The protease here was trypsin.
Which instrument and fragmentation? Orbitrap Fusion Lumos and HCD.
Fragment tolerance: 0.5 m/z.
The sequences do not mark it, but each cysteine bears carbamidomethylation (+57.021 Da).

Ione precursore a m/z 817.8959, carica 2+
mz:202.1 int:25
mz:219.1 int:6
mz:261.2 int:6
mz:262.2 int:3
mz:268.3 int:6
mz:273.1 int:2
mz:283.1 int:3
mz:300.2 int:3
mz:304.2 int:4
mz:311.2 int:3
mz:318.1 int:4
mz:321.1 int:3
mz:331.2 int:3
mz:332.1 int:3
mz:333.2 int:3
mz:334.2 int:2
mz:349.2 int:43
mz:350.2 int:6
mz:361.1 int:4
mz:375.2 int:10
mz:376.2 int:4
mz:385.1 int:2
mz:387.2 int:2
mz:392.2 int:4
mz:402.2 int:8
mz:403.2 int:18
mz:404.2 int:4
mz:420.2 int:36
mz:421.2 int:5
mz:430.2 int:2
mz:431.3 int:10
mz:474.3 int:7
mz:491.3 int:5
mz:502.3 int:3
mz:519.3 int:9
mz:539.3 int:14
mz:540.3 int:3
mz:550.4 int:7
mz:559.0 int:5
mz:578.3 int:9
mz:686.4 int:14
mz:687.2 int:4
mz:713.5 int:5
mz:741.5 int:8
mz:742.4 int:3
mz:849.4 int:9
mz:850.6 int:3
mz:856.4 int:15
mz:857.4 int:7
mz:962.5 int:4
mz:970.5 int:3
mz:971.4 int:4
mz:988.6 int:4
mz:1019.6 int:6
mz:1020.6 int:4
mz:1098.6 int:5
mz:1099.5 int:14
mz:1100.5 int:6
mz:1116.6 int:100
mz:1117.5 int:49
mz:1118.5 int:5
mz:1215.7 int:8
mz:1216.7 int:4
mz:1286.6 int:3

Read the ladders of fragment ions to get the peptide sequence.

Neutral precursor mass: 1633.777 Da, from m/z 817.8959 at charge 2+.

In the y series, reading runs from the C-terminus and begins at water plus a proton (19.018):
y2 261.2: +242.2 = possibly E + L/I, or K/Q + N (order not shown)
y3 376.2: +115.0 = D
y4 539.3: +163.1 = Y
y5 686.4: +147.1 = F
y6 849.4: +163.0 = Y
y7 962.5: +113.1 = L/I
y8 1019.6: +57.1 = G
y9 1116.6: +97.0 = P
y10 1215.7: +99.1 = V
y11 1286.6: +70.9 = A
Intact peptide (MH+) less the final y ion: 348.2 = an unresolved gap

We read the b series from the N-terminus, starting from a proton (1.007):
b2 202.1: +201.1 = possibly N + S (order not shown)
b3 349.2: +147.1 = F
b4 420.2: +71.0 = A
b5 519.3: +99.1 = V

Together the steps give (201.1 Da)FAVPGLYFYD(242.2 Da), with each open stretch written as its mass. Read L as L or I.

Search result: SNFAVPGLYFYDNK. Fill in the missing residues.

- SN: calculated 201.075, observed 201.1
- NK: calculated 242.138, observed 242.2
Total: 1633.778 Da calculated, 1633.777 Da from the precursor.

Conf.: 0.99
Peak identities: y9 (1116.6), y9 isotope (1117.5), b3 (349.2), b4 (420.2), b2 (202.1), b4-NH3 (403.2), y5 (686.4), y4 (539.3), y9-NH3 (1099.5), y6 (849.4), b5 (519.3), y10 (1215.7), b4-H2O (402.2), b3 isotope (350.2), y2 (261.2), y8 (1019.6), y9-NH3 isotope (1100.5), a5 (491.3), y9-H2O (1098.6), b4 isotope (421.2), y3 (376.2), y10 isotope (1216.7), a4 (392.2), y7 (962.5), y5 isotope (687.2), b4-NH3 isotope (404.2), y8 isotope (1020.6), y4 isotope (540.3), y11 (1286.6), y6 isotope (850.6), b3-H2O (331.2), b5-NH3 (502.3), a3 (321.1)